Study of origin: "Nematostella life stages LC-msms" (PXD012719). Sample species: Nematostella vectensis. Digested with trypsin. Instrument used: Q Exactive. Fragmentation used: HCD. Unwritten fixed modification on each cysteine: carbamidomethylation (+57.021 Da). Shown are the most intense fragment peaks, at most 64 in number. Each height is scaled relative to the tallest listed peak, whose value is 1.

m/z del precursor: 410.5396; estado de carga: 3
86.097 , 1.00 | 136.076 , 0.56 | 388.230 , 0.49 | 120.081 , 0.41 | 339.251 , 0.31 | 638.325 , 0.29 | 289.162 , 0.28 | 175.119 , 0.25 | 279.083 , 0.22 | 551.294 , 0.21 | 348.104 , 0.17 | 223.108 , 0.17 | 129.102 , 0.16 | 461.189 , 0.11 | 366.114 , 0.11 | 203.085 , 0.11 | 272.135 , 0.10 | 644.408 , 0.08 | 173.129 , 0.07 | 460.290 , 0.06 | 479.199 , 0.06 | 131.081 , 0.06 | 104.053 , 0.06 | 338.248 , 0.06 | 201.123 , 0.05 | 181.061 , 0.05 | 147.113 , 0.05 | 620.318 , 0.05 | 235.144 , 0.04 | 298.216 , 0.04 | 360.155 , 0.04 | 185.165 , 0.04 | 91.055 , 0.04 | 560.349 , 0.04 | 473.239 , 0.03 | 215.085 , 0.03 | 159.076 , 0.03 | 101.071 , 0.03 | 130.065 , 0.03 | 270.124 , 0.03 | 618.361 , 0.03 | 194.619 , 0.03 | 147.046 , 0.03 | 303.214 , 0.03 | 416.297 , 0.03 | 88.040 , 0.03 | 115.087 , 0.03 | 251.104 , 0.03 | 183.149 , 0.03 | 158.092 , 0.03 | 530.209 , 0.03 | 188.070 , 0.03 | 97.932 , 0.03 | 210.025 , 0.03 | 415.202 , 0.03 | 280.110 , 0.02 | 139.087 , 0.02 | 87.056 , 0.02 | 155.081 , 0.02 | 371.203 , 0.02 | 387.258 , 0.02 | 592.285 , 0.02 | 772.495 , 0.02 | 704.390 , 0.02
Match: M[+15.9949]MSLLSYVNR, 0.60 / MM[+15.9949]SLLSYVNR, 0.40
Observed mass: 1228.597 Da
Peak labels (best match): 175.12: y1 +R | 289.16: y2 +N | 388.23: y3 +V | 194.62: y3++ | 551.29: y4 +Y | 638.33: y5 +S | 279.08: b2 +M[+15.9949]M | 366.11: b3 +S | 479.20: b4 +L | 592.29: b5 +L | 158.09: y1-NH3 | 272.14: y2-NH3 | 371.20: y3-NH3 | 620.32: y5-H2O | 215.09: b2-CH4SO | 348.10: b3-H2O | 415.20: b4-CH4SO | 461.19: b4-H2O | 173.13: int(SL-CO) | 201.12: int(SL) | 223.11: int(SY-CO) | 251.10: int(SY) | 86.10: imm(L/I) | 87.06: imm(N) | 104.05: imm(M) | 136.08: imm(Y)